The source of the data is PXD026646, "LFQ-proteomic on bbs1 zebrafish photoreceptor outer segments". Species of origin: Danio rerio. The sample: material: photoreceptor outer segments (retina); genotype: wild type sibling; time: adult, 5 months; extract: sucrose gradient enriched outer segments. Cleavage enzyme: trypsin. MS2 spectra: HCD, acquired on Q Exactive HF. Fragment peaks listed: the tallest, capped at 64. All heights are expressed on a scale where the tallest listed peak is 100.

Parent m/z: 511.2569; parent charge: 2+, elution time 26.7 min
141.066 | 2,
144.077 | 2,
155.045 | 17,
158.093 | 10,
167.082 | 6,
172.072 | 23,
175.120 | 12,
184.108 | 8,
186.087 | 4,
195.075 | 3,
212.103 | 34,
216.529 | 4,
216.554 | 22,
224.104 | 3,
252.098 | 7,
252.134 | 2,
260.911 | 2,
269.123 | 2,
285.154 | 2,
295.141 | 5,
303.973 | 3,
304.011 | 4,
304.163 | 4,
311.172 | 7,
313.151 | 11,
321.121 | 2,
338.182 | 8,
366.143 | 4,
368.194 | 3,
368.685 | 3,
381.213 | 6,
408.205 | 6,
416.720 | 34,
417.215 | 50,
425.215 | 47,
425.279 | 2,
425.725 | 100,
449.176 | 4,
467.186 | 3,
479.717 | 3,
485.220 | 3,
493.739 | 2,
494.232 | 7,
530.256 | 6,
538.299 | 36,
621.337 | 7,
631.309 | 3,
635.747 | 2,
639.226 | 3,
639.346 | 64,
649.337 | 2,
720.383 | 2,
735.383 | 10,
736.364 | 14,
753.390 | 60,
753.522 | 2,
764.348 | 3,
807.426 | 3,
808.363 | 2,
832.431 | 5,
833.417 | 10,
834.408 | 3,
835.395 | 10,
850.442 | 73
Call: GNPNTLSYR (near certain)
Modifications: none; Theoretical neutral mass: 1020.4989 Da; Explained intensity: 83%; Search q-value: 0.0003; Protein's organism: Danio rerio; Observed mass: 1020.499 Da; Order not fixed by the main ion series: G1-N2
Marked peaks: 144.077 a(2) | 155.045 b(2)-17 | 158.093 y(1)-17 | 172.072 b(2) | 175.120 y(1) | 184.108 int(NP-28) | 212.103 int(NP) | 252.098 b(3)-17 | 269.123 b(3) | 295.141 int(PNT-18) | 311.172 y(5)-18^2+ | 313.151 int(PNT) | 338.182 y(2) | 366.143 b(4)-17 | 368.194 y(6)-18^2+ | 368.685 y(6)-17^2+ | 416.720 y(7)-18^2+ | 417.215 y(7)-17^2+ | 425.215 y(3) | 425.725 y(7)^2+ | 467.186 b(5)-17 | 538.299 y(4) | 621.337 y(5)-18 | 639.346 y(5) | 735.383 y(6)-18 | 736.364 y(6)-17 | 753.390 y(6) | 832.431 y(7)-18 | 833.417 y(7)-17 | 850.442 y(7)